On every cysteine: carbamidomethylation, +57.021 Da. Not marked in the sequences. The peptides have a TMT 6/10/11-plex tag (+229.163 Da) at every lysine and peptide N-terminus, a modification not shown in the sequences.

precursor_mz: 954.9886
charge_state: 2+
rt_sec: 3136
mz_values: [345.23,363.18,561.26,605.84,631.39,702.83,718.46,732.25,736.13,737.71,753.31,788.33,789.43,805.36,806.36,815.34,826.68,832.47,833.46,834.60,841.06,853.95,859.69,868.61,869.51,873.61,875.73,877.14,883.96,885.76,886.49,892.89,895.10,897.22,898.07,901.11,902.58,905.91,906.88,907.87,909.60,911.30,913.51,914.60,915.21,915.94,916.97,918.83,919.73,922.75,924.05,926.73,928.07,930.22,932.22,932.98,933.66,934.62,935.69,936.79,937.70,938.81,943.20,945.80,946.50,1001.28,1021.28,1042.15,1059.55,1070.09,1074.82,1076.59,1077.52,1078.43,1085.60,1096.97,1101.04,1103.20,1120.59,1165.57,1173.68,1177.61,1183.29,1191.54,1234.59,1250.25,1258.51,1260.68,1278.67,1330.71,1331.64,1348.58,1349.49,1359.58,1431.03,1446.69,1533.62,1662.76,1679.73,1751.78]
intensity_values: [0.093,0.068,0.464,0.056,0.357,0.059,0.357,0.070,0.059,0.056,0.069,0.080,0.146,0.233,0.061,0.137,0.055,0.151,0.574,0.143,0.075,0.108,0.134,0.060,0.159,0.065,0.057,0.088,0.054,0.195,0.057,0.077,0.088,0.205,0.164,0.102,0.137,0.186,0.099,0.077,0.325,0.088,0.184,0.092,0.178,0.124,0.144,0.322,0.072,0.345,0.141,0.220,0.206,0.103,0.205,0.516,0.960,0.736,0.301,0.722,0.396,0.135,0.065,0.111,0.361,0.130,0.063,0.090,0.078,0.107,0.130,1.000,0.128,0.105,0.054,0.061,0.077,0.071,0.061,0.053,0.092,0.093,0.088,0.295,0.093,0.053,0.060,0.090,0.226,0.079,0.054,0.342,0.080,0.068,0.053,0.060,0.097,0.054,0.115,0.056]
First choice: DTDNGTPFNSPASK
Match confidence: near certain
Runners-up: none
Theoretical neutral mass: 1907.9631 Da; Error: -0.2 ppm; Intensity explained: 31%; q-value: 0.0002; Species: Homo sapiens; Measured neutral mass: 1907.963 Da; Order not fixed by the main ion series: T2-D3, P7-F8, P11-S13
Identified fragments: 631.39: y4 | 718.46: y5 | 832.47: y6 | 1076.59: y8 | 1177.61: y9 | 1234.59: y10 | 1348.58: y11 | 345.23: b1 | 561.26: b3 | 732.25: b5 | 833.46: b6 | 1077.52: b8 | 1191.54: b9 | 1278.67: b10 | 1533.62: b13 | 1330.71: y11-18 | 815.34: b6-18 | 805.36: a6 | 945.80: p-18^2 | 834.60: b6 13C | 1078.43: b8 13C | 1349.49: y11 13C

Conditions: This one is from Homo sapiens. Digestion was done with trypsin. Instrument = Orbitrap Fusion Lumos; fragmentation = CID. Fragment m/z values are accurate only to about 0.5.